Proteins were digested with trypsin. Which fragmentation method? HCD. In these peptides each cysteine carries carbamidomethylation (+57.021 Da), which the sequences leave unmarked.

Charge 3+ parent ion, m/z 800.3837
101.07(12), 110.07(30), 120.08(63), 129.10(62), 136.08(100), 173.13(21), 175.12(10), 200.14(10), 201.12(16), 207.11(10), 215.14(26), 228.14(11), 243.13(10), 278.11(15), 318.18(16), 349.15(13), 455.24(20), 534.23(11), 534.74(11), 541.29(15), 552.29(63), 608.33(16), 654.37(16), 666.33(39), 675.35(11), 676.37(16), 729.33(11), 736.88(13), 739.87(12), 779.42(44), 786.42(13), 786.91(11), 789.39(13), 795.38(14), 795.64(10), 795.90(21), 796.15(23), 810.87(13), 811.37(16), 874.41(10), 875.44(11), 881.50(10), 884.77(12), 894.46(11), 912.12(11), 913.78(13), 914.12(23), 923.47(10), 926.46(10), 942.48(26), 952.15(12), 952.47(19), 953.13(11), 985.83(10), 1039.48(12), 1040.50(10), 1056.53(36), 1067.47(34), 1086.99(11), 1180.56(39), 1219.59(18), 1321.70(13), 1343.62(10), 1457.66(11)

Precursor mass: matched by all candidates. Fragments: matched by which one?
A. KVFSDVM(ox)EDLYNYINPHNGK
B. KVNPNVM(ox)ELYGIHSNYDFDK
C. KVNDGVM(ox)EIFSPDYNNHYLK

Choice A (KVFSDVM(ox)EDLYNYINPHNGK).

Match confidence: 99%
Marked peaks: {"Imm-H": 110.07, "Imm-F": 120.08, "y1-H2O": 129.10, "Imm-Y": 136.08, "internal IN-CO": 200.14, "internal IN": 228.14, "internal YN": 278.11, "y3": 318.18, "y4": 455.24, "y5": 552.29, "y6": 666.33, "b6": 676.37, "b12++": 729.33, "y7": 779.42, "b13++": 810.87, "b13++ isotope": 811.37, "y8": 942.48, "a9": 1039.48, "y9": 1056.53, "b9": 1067.47, "b10": 1180.56, "y10": 1219.59, "b11": 1343.62, "b12": 1457.66}